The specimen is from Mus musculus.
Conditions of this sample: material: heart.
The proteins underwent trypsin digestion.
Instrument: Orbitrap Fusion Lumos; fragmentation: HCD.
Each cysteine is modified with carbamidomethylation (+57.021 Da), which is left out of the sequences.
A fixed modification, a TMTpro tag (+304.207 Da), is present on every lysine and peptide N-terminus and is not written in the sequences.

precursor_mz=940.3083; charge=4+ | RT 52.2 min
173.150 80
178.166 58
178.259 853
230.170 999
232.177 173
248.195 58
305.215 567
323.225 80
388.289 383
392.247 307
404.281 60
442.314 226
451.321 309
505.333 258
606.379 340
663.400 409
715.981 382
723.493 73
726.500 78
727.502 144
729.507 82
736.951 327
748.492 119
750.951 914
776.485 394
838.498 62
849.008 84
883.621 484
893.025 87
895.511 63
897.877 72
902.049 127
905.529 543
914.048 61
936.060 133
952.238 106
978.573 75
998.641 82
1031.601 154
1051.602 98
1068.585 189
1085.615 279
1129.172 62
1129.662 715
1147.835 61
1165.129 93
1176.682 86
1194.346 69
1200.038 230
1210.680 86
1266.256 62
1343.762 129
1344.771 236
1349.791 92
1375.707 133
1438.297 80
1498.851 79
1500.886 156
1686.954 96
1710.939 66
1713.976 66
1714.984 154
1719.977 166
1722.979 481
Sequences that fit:
1) SLTGIEYKPVSATGAEDKDKK (prob. 99%)
Molecular formula: C137[13C]35H286N30[15N]10O50 | Calculated monoisotopic mass: 3757.1944 Da | Matched intensity: 53% | Bond coverage: 14 of 20 | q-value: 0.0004 | Source protein: Bifunctional glutamate/proline--tRNA ligase (Eprs1, Q8CGC7) | Protein's organism: Mus musculus | Residues whose order the peaks leave open: P9-V10, S11-T13, G14-D17
Fragment matches: {"tag ion": 305.215, "b1": 392.247, "y2^2": 442.314, "y1": 451.321, "b2": 505.333, "b3": 606.379, "b4": 663.400, "y4^2": 715.981, "a5": 748.492, "b8^2": 750.951, "b5": 776.485, "int. IEYK": 838.498, "b10^2": 849.008, "y2": 883.621, "y8-H2O^2": 893.025, "y8^2": 902.049, "b6": 905.529, "precursor-NH3^4": 936.060, "b13^2": 978.573, "y3": 998.641, "y11^2": 1031.601, "y18^3": 1051.602, "b7": 1068.585, "y13^2": 1129.662, "b19^2": 1438.297, "b8": 1500.886}